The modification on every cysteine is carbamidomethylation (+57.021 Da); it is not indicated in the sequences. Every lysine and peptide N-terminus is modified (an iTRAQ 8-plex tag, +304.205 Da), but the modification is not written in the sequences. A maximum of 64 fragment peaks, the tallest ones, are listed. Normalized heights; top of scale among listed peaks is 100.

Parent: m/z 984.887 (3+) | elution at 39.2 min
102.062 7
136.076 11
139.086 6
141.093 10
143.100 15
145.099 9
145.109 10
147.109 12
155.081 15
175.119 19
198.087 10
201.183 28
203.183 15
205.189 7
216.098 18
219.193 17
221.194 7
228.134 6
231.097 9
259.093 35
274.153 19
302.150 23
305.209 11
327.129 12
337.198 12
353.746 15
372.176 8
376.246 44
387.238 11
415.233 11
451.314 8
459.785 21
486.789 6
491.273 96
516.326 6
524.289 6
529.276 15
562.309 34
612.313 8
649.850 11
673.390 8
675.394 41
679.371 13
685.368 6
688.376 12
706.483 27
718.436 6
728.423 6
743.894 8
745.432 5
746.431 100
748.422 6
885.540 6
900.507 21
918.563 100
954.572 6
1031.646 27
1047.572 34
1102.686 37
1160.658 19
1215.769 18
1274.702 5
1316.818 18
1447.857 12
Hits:
1) AN(+0.98)AIAPGFINTEMTLAIPDKVR via the M+1 peak (very likely)
Intensity explained: 70%
Cleavages seen: 17 of 21
Protein: PHA-specific acetoacetyl-CoA reductase (phaB, B0JWU0)
Residues: 170-191
Organism: Microcystis aeruginosa
Neutral mass: 2951.639 Da (M+1 peak)
Residues the ladder does not order: P6-G7, T11-E12, P18-D19, K20-V21
Identified fragments:
mz,ion
175.119,y1
706.483,y3
353.746,y3 2+
918.563,y5
459.785,y5 2+
1031.646,y6
516.326,y6 2+
1102.686,y7
1215.769,y8
1316.818,y9
1447.857,y10
376.246,b1
491.273,b2
562.309,b3
675.394,b4
746.431,b5
900.507,b7
1047.572,b8
1160.658,b9
1274.702,b10
728.423,b5-H2O
718.436,a5
155.081,PG internal
198.087,NT-H2O internal
216.098,NT internal
228.134,IN internal
231.097,TE internal
302.150,PGF internal
415.233,PGFI internal
529.276,PGFIN internal
305.209,tag ion

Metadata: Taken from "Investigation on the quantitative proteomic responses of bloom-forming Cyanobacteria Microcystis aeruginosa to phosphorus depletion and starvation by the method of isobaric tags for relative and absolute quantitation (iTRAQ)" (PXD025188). The sample is from Microcystis aeruginosa. Cells ground in liquid nitrogen, TCA/acetone precipitation, SDT lysis, FASP trypsin digestion, 8-plex iTRAQ labelling, pooled, SCX fractionation into 15 fractions, C18 nanoLC-MS/MS (60 min) on Q Exactive, positive mode, top-10 HCD. Recorded for this sample: strain: FACHB-905; material: cells; medium: BG-11 with varied phosphorus; time: 7 days; mixed conditions: phosphorus 5.4 mg/L (2 replicates), 0.054 mg/L (3 replicates), 0 mg/L (3 replicates); fraction: SCX fraction 9. Protein cleavage by trypsin. MS instrument: Q Exactive HF | fragmentation: HCD.